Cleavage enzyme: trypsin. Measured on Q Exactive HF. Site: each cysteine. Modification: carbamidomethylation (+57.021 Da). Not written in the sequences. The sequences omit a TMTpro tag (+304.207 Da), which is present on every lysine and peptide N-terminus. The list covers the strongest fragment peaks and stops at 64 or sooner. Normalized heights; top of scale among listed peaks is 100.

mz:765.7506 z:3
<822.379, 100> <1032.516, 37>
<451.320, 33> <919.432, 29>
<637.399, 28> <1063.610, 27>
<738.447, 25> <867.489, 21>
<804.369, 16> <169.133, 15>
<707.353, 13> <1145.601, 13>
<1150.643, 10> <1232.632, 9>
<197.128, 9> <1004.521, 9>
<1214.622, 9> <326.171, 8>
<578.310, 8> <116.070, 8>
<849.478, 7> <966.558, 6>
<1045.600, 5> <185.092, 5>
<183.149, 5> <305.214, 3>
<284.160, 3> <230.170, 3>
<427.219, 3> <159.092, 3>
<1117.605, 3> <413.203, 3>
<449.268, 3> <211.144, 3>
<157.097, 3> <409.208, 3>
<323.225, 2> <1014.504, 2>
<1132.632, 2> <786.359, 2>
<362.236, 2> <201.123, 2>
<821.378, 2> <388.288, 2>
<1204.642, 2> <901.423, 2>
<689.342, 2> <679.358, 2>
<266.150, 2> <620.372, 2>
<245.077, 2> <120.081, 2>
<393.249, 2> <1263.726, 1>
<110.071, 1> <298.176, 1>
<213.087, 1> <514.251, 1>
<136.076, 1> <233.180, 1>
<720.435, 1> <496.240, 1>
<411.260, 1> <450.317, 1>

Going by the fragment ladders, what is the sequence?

For precursor m/z 765.7506 and charge 3+: neutral mass 2294.230 Da.

y series | from C-terminus | start H2O + H+ (19.018):
y1 451.320: +432.302 = K(+304.21)
y2 637.399: +186.079 = W
y3 738.447: +101.048 = T
y4 867.489: +129.042 = E
y5 966.558: +99.069 = V
y6 1063.610: +97.052 = P
y7 1150.643: +87.033 = S
y8 1263.726: +113.083 = L/I
Delta mass, final y ion to intact peptide (MH+): 1031.51 = a gap, left open

From the N-terminus, the b series, with one proton (1.007) as its origin:
b1 362.236: +361.229 = G with the terminal +304.21
b2 449.268: +87.032 = S
b3 578.310: +129.042 = E
b4 707.353: +129.043 = E
b5 822.379: +115.026 = D
b6 919.432: +97.053 = P
b7 1032.516: +113.084 = L/I
b8 1145.601: +113.085 = L/I
b9 1232.632: +87.031 = S

Record: peptide GSEEDPLLSPVETWK, matched; mass 2294.229 Da, calculated. The steps do not tell L from I, so the letters chosen there are not shown by the ladders.

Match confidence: 99%
Annotated peaks:
- internal SP-CO, 157.097
- imm W, 159.092
- internal PV-CO, 169.133
- internal PL-CO, 183.149
- internal SP, 185.092
- internal PV, 197.128
- internal LS, 201.123
- internal PL, 211.144
- internal DP, 213.087
- internal ED, 245.077
- internal SPV-H2O, 266.150
- internal SPV, 284.160
- internal LSP, 298.176
- cleaved tag, 305.214
- internal DPL, 326.171
- b1+, 362.236
- internal PLLS, 411.260
- internal SPVE, 413.203
- internal PVET, 427.219
- b2+, 449.268
- y1+, 451.320
- b3+, 578.310
- y2-NH3+, 620.372
- y2+, 637.399
- a4+, 679.358
- b4-H2O+, 689.342
- b4+, 707.353
- y3-H2O+, 720.435
- y3+, 738.447
- b5-H2O+, 804.369
- b5+, 822.379
- y4-H2O+, 849.478
- y4+, 867.489
- b6-H2O+, 901.423
- b6+, 919.432
- y5+, 966.558
- a7+, 1004.521
- b7-H2O+, 1014.504
- b7+, 1032.516
- y6-H2O+, 1045.600
- y6+, 1063.610
- a8+, 1117.605
- y7-H2O+, 1132.632
- b8+, 1145.601
- y7+, 1150.643
- a9+, 1204.642
- b9-H2O+, 1214.622
- b9+, 1232.632
- y8+, 1263.726